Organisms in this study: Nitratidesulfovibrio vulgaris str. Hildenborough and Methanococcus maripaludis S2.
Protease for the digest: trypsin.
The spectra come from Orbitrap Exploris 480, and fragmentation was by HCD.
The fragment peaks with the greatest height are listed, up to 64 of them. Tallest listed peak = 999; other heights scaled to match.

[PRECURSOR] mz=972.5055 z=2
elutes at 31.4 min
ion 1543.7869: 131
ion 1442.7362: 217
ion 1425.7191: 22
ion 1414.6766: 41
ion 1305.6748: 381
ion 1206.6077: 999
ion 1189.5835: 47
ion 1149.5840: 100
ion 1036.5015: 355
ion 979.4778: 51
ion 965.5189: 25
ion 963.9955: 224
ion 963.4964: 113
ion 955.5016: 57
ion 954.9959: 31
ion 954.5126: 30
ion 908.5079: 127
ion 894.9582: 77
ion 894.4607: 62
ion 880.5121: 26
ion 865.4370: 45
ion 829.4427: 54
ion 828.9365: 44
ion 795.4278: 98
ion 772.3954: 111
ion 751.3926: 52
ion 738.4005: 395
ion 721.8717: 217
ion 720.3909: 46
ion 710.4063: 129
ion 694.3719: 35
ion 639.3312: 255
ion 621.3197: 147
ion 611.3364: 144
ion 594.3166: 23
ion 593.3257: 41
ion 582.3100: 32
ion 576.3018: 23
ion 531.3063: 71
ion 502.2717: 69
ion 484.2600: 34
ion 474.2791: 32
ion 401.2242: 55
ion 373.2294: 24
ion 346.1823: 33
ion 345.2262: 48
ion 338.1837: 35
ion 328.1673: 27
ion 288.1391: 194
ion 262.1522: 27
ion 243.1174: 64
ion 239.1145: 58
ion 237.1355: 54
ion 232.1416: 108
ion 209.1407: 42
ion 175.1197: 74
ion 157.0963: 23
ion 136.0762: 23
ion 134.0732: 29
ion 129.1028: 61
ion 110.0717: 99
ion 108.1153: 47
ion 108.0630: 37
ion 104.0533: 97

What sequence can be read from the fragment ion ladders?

The precursor at m/z 972.5055 with charge 2+ has a neutral mass of 1942.996 Da.

y ladder, starting at 19.018 for water plus a proton, read from the C-terminus:
y1 175.1197: +156.1019 = R
y2 232.1416: +57.0219 = G
y3 345.2262: +113.0846 = L/I
y4 531.3063: +186.0801 = W
y5 694.3719: +163.0656 = Y
y6 751.3926: +57.0207 = G
y7 865.4370: +114.0444 = N
y8 979.4778: +114.0408 = N
y9 1036.5015: +57.0237 = G
y10 1149.5840: +113.0825 = L/I
y11 1206.6077: +57.0237 = G
y12 1305.6748: +99.0671 = V
y13 1442.7362: +137.0614 = H
y14 1543.7869: +101.0507 = T
From the end of the y ladder to the whole peptide (MH+): 400.22 = an unread stretch

b series, read from the N-terminus, beginning at a proton (1.007):
b 157.0963: +156.0890 = a mass that would fit R, or G + V
b 288.1391: +131.0428 = M
b 401.2242: +113.0851 = L/I
b 502.2717: +101.0475 = T
b 639.3312: +137.0595 = H
b 738.4005: +99.0693 = V
b 795.4278: +57.0273 = G
b 908.5079: +113.0801 = L/I

The steps fix [gap 156.0890]MLTHVGLGNNGYWLGR, where a mass stands for residues that they leave open. Any L could be I.

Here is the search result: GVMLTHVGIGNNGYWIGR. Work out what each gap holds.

GV accounts for the 156.0890 gap (calc. 156.090).
Whole peptide: calculated 1942.984 Da, measured 1942.996.

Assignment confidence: 99%
Matched peaks:
1206.6077 → y11
738.4005 → b7
1305.6748 → y12
1036.5015 → y9
639.3312 → b6
963.9955 → precursor-NH3++
721.8717 → y13++
1442.7362 → y13
288.1391 → b3
621.3197 → b6-H2O
611.3364 → a6
1543.7869 → y14
710.4063 → a7
908.5079 → b9
963.4964 → precursor-H2O++
772.3954 → y14++
232.1416 → y2
1149.5840 → y10
110.0717 → imm H
795.4278 → b8
104.0533 → imm M
894.9582 → y16++ iso1
175.1197 → y1
531.3063 → y4
502.2717 → b5
894.4607 → y16++
129.1028 → a2
239.1145 → int. TH
401.2242 → b4
829.4427 → y15++ iso1
237.1355 → int. HV
751.3926 → y6
979.4778 → y8
345.2262 → y3
1189.5835 → y11-NH3
720.3909 → b7-H2O
865.4370 → y7
828.9365 → y15++
209.1407 → int. HV-CO
338.1837 → int. THV
694.3719 → y5
484.2600 → b5-H2O
346.1823 → int. MLT
474.2791 → a5
880.5121 → a9
373.2294 → a4
136.0762 → imm Y
157.0963 → b2
1425.7191 → y13-NH3